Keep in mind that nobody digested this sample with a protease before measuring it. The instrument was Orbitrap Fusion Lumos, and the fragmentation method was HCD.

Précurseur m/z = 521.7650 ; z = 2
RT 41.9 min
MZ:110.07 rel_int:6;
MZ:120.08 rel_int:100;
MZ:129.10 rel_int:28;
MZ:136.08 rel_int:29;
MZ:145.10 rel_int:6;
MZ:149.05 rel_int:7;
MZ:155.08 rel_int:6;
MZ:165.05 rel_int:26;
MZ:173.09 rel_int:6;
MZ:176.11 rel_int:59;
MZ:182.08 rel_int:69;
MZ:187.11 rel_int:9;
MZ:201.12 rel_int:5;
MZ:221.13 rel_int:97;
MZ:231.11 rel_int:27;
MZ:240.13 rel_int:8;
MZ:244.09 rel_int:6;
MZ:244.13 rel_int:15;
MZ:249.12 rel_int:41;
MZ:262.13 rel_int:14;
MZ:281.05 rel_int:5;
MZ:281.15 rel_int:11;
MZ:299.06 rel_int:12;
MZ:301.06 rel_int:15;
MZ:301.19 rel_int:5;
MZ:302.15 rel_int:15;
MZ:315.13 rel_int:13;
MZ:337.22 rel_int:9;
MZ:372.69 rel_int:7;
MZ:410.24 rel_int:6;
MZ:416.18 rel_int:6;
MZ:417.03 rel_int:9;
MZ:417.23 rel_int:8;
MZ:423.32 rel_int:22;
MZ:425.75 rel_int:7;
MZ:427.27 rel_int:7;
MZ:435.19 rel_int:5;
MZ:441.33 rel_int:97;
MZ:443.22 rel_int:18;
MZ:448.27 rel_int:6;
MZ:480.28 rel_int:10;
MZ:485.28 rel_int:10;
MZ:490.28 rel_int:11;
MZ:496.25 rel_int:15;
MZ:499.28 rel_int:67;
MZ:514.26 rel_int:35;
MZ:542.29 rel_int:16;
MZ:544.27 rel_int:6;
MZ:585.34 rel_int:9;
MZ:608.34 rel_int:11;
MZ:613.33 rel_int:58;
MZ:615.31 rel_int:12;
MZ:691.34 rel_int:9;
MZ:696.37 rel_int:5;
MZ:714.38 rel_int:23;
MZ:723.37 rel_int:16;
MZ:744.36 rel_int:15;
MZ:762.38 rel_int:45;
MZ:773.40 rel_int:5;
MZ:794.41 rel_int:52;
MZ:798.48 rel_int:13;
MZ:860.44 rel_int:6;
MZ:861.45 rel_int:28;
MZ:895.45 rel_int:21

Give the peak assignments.
y1 at 182.08 | y2 at 281.15 | y4 at 480.28 | y5 at 608.34 | y6 at 723.37 | y7 at 794.41 | y8 at 895.45 | b2 at 249.12 | b4 at 435.19 | b6 at 691.34 | b7 at 762.38 | b8 at 861.45 | b2-H2O at 231.11 | b3-H2O at 302.15 | b7-H2O at 744.36 | b7-H2O++ at 372.69 | a2 at 221.13 | int(TA-CO) at 145.10 | int(TA-H2O) at 155.08 | int(TA) at 173.09 | int(DQ) at 244.09 | int(ADQ) at 315.13 | int(TADQ) at 416.18 | int(QKAV) at 427.27 | int(ADQK) at 443.22 | immonium F at 120.08 | immonium Y at 136.08

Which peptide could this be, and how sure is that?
{"FTADQKAVY": "secure"}

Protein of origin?
Xaa-Pro dipeptidase (PEPD, P12955), residues 298 to 306.

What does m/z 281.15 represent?
The ion y2 accounts for m/z 281.15: the last 2 residues (VY), charge 1+.

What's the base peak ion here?
Ion: immonium F. m/z: 120.08. Corresponds to the immonium ion of phenylalanine.

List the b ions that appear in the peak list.
b2, b4, b6, b7 and b8.